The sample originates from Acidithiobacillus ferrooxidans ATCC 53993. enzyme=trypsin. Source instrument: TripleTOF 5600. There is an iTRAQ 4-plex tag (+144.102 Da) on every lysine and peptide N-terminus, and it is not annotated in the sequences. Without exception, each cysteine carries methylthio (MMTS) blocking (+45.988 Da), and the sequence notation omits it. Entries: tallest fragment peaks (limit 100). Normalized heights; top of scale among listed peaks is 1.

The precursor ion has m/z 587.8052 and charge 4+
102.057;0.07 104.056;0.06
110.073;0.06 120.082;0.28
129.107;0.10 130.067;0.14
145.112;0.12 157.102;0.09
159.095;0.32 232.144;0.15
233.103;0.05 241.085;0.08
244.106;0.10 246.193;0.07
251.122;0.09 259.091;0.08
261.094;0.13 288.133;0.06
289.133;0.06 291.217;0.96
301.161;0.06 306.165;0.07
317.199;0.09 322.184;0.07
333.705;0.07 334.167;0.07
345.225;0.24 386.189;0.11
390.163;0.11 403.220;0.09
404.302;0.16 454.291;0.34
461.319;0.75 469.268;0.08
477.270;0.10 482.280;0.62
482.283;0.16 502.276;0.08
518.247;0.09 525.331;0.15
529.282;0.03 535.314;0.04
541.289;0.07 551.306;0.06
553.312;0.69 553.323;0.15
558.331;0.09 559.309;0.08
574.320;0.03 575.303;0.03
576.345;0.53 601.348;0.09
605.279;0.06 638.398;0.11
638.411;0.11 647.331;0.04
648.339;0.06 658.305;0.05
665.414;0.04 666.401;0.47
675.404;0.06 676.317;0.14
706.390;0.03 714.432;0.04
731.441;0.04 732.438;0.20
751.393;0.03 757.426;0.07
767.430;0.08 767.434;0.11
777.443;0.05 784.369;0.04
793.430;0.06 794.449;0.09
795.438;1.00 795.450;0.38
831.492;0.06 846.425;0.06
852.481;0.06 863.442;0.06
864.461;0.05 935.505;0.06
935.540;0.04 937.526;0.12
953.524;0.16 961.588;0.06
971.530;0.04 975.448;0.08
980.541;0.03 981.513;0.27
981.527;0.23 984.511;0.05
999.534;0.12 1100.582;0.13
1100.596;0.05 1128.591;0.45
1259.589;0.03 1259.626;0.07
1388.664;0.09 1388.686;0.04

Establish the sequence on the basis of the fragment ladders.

The neutral mass of the precursor (m/z 587.8052, 4+) is 2347.192 Da.

y ladder, starting at 19.018 for water plus a proton, read from the C-terminus:
y1 291.217: +272.199 = K(+144.10)
y2 404.302: +113.085 = L/I
y3 461.319: +57.017 = G
y4 576.345: +115.026 = D
y5 675.404: +99.059 = V
y6 732.438: +57.034 = G
y7 831.492: +99.054 = V
Delta mass, final y ion to intact peptide (MH+): 1516.71 = a stretch of undetermined residues

Series: b; read from: N-terminus; start: a proton (1.007):
b1 232.144: +231.137 = S with the terminal +144.10
b2 345.225: +113.081 = L/I
b3 482.283: +137.058 = H
b4 553.323: +71.040 = A
b5 666.401: +113.078 = L/I
b6 795.450: +129.049 = E
b7 981.527: +186.077 = W
b8 1128.591: +147.064 = F
b9 1259.626: +131.035 = M
b10 1388.686: +129.060 = E

Given the precursor mass, the b ion at 1388.686 and the y ion at 831.492 break bonds that are 129.03 apart: E

It matches SLHALEWFMEEVGVDGIK, which is 2347.213 Da by calculation. The ladders do not distinguish L from I.

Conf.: confident
Assigned peaks: immonium H at 110.073, immonium F at 120.082, b1 at 232.144, internal-EE at 259.091, y1 at 291.217, internal-LHA at 322.184, b5 2+ at 333.705, b2 at 345.225, y2 at 404.302, a3 at 454.291, y3 at 461.319, b3 at 482.283, b4-H2O at 535.314, b4 at 553.323, y4-H2O at 558.331, y4 at 576.345, a5 at 638.411, b5 at 666.401, y5 at 675.404, y6-H2O at 714.432, y6 at 732.438, b6-H2O at 777.443, b6 at 795.450, y7 at 831.492, b7 at 981.527, a8 at 1100.596, b8 at 1128.591, b9 at 1259.626, b10 at 1388.686